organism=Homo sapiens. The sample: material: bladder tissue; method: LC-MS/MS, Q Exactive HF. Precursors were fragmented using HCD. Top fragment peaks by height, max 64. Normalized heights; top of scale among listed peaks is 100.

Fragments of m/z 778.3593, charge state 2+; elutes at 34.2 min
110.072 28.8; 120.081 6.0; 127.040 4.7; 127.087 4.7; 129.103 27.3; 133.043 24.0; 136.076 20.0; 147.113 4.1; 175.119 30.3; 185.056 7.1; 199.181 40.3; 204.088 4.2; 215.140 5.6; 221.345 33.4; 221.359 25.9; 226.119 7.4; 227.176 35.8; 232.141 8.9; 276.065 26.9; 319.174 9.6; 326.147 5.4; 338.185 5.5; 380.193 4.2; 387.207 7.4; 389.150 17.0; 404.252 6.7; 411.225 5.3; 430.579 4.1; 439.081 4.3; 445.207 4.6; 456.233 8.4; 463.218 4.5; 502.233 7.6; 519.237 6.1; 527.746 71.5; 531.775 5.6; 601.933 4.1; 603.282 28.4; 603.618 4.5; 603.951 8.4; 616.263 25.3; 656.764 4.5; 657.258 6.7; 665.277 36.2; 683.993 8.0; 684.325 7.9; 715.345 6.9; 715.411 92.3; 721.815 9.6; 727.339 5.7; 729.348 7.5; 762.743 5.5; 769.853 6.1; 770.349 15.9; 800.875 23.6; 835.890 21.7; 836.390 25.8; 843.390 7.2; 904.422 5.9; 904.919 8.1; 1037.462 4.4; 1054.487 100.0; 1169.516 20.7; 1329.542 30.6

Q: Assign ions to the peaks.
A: 175.119 is y1 +R; 232.141 is y2 +G; 319.174 is y3 +S; 456.233 is y4 +H; 616.263 is y5 +C(cam); 729.348 is y6 +L; 843.390 is y7 +N; 1054.487 is y9 +PN; 527.746 is y9^2; 1169.516 is y10 +D; 1329.542 is y11 +C(cam); 665.277 is y11^2; 721.815 is y12^2 +L; 227.176 is b2 +IL; 387.207 is b3 +C(cam); 502.233 is b4 +D; 1037.462 is y9-17; 519.237 is y9-17^2; 656.764 is y11-17^2; 199.181 is a2; 769.853 is parent-17^2; 276.065 is internal C(cam)D; 326.147 is internal PNN; 389.150 is internal LC(cam)D; 110.072 is H immonium; 133.043 is C(cam) immonium

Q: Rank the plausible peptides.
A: ILC(cam)DPNNLC(cam)HSGR
ID confidence: confident, 99%

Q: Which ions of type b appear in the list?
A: b2, b3 and b4.

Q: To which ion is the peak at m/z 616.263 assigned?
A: The peak at m/z 616.263 comes from y5, that is, the last 5 residues (CHSGR), charge 1+.

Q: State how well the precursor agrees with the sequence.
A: The calculated value is m/z 778.3588, and the resulting error is +0.6 ppm.

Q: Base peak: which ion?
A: For m/z 1054.487, the assignment is y9: the last 9 residues (PNNLCHSGR), charge 1+.